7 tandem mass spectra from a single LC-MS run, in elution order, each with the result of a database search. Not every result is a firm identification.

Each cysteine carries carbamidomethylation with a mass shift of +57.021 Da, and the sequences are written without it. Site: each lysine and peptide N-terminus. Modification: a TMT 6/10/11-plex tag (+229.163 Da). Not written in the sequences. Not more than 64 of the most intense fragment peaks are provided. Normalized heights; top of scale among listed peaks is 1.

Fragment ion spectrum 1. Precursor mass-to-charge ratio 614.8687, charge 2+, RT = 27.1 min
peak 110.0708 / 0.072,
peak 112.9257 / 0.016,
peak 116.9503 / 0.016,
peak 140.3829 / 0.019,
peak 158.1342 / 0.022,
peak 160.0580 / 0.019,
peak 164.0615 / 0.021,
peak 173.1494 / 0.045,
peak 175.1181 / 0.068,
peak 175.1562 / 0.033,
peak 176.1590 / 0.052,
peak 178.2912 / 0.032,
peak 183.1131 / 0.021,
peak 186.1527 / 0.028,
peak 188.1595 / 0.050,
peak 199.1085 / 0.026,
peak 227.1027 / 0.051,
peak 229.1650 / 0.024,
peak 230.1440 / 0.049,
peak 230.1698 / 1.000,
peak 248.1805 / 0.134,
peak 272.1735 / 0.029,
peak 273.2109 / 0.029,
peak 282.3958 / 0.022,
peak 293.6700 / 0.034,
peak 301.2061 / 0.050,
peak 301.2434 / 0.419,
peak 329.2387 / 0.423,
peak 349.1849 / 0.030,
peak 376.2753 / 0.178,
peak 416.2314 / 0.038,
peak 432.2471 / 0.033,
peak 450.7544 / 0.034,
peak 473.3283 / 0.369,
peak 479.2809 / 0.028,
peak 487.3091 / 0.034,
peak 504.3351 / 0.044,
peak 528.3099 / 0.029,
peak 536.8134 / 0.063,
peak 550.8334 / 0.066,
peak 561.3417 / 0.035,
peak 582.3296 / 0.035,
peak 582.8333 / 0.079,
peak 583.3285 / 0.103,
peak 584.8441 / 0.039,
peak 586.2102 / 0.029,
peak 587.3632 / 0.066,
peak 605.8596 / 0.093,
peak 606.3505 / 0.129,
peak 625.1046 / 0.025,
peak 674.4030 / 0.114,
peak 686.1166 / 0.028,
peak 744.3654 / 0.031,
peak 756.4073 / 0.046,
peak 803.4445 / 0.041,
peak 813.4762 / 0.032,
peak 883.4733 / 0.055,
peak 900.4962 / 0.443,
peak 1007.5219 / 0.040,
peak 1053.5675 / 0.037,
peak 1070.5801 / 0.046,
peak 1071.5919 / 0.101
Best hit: VPESNPK
Probability: 0.90
Observed mass: 1227.723 Da
Peak identities:
230.1698: intact tag
900.4962: y6
329.2387: b1
301.2434: a1
473.3283: y2
376.2753: y1
606.3505: parent-NH3++
674.4030: y4
605.8596: parent-H2O++
883.4733: y6-NH3
227.1027: internal PE
756.4073: b5
803.4445: y5
450.7544: y6++
199.1085: internal PE-CO

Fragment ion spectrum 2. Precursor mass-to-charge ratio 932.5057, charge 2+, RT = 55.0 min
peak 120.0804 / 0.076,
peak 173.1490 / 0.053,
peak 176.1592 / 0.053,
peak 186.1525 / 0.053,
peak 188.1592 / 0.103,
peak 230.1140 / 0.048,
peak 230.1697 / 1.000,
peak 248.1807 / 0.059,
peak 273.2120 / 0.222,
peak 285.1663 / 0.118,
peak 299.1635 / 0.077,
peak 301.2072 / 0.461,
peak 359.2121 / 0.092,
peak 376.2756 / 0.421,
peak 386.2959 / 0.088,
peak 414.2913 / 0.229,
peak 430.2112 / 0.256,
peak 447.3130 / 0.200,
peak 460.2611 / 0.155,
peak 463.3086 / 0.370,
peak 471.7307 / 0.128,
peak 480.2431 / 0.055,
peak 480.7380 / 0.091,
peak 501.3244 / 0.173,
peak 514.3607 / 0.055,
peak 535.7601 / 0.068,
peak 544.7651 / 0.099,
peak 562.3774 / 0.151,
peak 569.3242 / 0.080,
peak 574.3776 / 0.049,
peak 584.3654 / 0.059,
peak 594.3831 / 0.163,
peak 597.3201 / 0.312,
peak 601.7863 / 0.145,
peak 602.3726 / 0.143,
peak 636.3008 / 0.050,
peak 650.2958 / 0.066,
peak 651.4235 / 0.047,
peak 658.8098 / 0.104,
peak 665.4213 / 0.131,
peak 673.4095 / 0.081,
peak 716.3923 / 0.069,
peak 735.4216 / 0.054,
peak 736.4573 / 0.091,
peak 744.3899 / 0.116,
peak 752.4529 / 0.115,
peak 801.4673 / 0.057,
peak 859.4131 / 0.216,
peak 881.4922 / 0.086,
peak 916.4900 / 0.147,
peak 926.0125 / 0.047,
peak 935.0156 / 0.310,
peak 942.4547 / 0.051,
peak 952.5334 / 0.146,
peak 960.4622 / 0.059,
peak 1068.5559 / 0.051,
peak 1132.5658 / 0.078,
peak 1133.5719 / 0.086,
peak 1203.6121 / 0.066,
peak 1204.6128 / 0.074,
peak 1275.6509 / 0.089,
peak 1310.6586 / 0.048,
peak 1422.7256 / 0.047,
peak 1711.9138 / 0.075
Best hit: unassigned
Observed mass: 1862.997 Da

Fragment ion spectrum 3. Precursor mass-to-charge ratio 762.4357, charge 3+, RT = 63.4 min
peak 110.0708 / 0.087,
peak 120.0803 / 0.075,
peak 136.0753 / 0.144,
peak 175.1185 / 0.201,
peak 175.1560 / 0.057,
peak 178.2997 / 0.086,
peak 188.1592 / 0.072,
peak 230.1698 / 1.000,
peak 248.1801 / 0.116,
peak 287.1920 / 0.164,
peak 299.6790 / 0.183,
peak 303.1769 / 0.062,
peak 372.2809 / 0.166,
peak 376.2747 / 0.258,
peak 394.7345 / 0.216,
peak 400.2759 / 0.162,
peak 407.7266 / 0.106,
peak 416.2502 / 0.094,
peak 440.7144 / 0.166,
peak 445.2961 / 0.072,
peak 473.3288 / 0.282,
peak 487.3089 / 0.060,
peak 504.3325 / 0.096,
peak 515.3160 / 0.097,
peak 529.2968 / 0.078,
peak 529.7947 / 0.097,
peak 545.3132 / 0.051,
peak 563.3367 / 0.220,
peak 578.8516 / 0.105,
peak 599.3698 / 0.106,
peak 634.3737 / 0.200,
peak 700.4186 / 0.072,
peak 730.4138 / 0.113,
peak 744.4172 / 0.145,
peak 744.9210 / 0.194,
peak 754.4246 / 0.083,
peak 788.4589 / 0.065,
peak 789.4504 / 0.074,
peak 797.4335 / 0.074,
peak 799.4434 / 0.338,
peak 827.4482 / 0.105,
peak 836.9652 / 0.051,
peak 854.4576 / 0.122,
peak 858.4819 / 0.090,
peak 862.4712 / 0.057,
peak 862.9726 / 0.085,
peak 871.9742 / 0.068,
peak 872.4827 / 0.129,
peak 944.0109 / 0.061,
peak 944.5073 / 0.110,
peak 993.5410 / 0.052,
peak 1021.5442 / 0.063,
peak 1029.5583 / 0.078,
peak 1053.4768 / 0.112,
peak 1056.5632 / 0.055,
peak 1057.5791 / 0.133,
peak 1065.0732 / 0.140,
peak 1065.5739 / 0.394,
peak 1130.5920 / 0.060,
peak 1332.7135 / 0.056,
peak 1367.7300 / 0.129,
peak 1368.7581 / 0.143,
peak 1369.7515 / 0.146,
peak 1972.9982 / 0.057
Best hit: unassigned
Observed mass: 2284.285 Da

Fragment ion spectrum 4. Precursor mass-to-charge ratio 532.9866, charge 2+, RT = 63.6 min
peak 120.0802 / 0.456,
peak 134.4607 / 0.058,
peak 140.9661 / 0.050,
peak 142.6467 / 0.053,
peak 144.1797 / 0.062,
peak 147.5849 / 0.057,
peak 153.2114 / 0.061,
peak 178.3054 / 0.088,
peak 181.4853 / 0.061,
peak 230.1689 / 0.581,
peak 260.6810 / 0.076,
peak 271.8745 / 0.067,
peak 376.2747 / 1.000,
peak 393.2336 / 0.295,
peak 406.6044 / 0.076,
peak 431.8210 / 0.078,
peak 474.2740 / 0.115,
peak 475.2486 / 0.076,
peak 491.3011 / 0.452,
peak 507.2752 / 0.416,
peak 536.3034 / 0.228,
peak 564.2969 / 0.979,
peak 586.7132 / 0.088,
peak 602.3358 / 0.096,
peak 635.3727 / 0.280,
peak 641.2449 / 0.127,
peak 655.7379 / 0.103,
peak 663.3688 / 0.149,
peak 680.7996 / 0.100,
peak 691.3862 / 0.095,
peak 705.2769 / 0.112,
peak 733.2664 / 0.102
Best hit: no peptide assigned
Observed mass: 1063.959 Da

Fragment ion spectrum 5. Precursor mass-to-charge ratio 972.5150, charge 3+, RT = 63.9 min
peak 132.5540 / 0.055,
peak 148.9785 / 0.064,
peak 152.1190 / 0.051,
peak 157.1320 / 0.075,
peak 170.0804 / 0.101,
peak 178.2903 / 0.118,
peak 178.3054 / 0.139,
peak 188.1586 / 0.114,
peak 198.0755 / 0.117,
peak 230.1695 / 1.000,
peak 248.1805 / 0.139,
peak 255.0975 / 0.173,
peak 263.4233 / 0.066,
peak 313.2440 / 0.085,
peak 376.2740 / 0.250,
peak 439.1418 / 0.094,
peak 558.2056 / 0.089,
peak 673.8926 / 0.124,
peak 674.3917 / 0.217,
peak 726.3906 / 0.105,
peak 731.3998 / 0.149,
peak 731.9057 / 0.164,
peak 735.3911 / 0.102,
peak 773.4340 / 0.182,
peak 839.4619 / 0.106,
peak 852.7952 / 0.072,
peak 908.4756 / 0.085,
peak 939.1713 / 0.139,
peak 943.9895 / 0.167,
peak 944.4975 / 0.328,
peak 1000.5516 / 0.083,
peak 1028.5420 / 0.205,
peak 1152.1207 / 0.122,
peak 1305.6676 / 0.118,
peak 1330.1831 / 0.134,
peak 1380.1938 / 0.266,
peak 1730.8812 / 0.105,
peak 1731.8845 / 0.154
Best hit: none found
Observed mass: 2914.523 Da

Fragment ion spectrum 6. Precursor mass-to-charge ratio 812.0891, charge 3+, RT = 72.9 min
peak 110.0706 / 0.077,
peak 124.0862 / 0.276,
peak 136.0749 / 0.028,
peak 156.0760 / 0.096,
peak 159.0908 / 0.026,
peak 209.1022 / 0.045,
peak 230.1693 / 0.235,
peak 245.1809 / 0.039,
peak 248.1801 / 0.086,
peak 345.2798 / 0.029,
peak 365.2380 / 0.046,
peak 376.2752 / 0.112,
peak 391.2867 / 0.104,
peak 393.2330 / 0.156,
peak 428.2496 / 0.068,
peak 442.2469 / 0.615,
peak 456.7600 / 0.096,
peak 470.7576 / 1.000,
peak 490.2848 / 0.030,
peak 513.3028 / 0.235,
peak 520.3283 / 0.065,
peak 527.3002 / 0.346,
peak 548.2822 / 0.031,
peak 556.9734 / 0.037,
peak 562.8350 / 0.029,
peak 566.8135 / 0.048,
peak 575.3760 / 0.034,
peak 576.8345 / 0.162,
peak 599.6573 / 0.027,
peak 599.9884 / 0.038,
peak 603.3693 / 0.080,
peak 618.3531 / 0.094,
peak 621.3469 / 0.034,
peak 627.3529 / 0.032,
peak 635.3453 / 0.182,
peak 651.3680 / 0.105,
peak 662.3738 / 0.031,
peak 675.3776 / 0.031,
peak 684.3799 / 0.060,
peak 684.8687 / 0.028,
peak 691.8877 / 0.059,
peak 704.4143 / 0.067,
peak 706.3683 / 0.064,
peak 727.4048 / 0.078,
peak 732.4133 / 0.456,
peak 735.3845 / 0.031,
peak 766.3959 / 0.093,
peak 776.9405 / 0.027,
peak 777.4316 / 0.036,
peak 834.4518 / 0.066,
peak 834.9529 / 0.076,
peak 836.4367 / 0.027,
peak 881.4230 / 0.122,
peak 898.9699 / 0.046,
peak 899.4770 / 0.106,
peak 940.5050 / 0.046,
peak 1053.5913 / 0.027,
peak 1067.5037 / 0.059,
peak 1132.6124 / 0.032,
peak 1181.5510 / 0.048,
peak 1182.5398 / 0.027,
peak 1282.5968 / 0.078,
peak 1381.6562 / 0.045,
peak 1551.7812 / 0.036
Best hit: unidentified
Observed mass: 2433.245 Da

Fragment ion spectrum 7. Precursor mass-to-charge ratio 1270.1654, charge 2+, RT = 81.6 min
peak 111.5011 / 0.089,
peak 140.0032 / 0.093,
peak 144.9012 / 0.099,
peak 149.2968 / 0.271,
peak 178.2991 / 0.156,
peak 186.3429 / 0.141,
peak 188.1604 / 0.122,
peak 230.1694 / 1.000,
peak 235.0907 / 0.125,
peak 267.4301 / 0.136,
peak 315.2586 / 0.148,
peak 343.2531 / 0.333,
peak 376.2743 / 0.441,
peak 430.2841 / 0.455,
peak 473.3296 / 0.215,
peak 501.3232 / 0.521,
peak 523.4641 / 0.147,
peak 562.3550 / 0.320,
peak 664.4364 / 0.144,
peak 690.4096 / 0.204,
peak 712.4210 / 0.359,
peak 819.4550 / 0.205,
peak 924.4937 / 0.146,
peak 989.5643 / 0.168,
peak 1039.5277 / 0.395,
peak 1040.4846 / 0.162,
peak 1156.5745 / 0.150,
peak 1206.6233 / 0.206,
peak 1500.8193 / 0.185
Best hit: unassigned
Observed mass: 2538.316 Da

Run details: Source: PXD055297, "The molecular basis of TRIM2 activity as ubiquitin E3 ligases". The study covers Homo sapiens and Mus musculus. Lysis, reduction/alkylation, SP3 trypsin digestion, TMT isobaric labelling, pooling, offline high pH reversed-phase fractionation; nanoLC C18 with DDA on Orbitrap Fusion Lumos, positive mode. The sample: method: TMT isobaric labelling, high pH reversed-phase fractionation, nanoLC-MS/MS DDA; fraction: fraction 11. Peptides were generated by digestion with trypsin. Method used for fragmentation: HCD.